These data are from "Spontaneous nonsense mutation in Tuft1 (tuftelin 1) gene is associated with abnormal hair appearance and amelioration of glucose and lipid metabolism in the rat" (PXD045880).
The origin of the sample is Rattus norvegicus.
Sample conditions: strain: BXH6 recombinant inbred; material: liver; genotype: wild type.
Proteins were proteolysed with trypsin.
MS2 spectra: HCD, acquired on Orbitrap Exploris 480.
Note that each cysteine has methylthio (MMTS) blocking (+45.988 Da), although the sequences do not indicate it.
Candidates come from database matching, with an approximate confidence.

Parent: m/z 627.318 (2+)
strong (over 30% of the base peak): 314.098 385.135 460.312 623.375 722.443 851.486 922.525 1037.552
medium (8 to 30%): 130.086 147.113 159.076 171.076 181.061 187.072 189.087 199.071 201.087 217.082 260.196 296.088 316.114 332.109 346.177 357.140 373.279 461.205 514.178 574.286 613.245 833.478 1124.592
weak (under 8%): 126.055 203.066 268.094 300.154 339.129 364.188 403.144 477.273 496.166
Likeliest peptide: ESDAEVYSIIK, 0.99
Elemental formula: C55H88N12O21
Matched intensity: 87%
Bond coverage: 10 of 10
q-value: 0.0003
Order not shown by the fragments: none
Assigned peaks:
| m/z | ion |
|---|---|
| 130.086 | y1-NH3 |
| 147.113 | y1 |
| 159.076 | DA-CO internal |
| 187.072 | DA internal |
| 189.087 | a2 |
| 199.071 | b2-H2O |
| 201.087 | AE internal |
| 203.066 | SD internal |
| 217.082 | b2 |
| 260.196 | y2 |
| 300.154 | AEV internal |
| 314.098 | b3-H2O |
| 316.114 | DAE internal |
| 332.109 | b3 |
| 346.177 | YSI-H2O internal |
| 364.188 | YSI internal |
| 373.279 | y3 |
| 385.135 | b4-H2O |
| 403.144 | b4 |
| 460.312 | y4 |
| 477.273 | YSII internal |
| 514.178 | b5-H2O |
| 613.245 | b6-H2O |
| 623.375 | y5 |
| 722.443 | y6 |
| 833.478 | y7-H2O |
| 851.486 | y7 |
| 922.525 | y8 |
| 1037.552 | y9 |
| 1124.592 | y10 |